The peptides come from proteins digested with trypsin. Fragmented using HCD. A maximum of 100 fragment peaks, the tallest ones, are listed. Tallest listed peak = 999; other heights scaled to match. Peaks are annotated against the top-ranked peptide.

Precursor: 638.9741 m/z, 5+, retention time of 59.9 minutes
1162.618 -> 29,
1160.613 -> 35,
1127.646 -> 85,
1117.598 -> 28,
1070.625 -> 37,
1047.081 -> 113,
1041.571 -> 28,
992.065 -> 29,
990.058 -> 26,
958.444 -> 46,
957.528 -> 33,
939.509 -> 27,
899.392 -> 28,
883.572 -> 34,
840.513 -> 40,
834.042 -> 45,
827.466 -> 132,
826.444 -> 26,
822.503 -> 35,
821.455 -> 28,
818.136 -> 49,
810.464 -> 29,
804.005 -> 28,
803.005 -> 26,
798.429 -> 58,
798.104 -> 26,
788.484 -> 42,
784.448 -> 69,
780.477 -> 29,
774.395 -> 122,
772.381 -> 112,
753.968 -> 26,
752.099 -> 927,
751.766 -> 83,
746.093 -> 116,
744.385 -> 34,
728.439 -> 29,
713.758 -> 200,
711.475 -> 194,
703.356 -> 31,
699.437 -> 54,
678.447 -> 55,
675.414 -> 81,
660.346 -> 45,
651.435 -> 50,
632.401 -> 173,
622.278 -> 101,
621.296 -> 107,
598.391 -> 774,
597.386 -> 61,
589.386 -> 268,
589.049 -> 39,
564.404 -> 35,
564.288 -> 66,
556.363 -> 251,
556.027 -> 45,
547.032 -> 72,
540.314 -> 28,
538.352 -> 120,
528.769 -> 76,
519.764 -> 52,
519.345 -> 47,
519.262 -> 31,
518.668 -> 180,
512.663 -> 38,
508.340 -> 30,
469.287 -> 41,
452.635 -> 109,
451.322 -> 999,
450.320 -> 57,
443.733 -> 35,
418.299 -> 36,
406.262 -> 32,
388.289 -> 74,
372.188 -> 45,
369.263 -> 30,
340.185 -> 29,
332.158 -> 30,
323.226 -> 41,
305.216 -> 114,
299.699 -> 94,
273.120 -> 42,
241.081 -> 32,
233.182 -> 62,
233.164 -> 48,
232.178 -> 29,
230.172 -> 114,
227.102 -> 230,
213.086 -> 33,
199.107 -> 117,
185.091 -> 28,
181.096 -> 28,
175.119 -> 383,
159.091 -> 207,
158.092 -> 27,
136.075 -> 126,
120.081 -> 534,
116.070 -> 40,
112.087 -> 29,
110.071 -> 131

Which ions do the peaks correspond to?
451.322  y1
598.391  y2
299.699  y2^2
711.475  y3
840.513  y4
469.287  y5^2
369.263  b1^2
678.447  b4^2
452.635  b4^3
518.668  b6^3
834.042  b7^2
556.363  b7^3
883.572  b8^2
589.386  b8^3
632.401  b9^3
675.414  b10^3
713.758  b11^3
1127.646  b12^2
752.099  b12^3
784.448  b13^3
827.466  b14^3
822.503  y4-18
181.096  PT-18 internal
185.091  DP-28 internal
199.107  PT internal
213.086  DP internal
227.102  PE internal
120.081  imm. F
305.216  cleaved tag

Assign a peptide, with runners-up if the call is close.
(tmtpro)-K(tmtpro)EGK(tmtpro)PTIVEEDDPELFK(tmtpro) (0.99)

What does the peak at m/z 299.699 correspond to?
mz=299.699; ion=y2^2; description=the last 2 residues (FK), charge 2+

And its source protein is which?
DnaJ homolog subfamily C member 8 (DNAJC8, O75937), residues 143 to 159.

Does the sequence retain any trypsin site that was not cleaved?
Missed cleavage count: 1; located after K1.

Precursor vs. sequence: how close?
Taking 638.9729 as the calculated m/z, the error equals +1.9 ppm.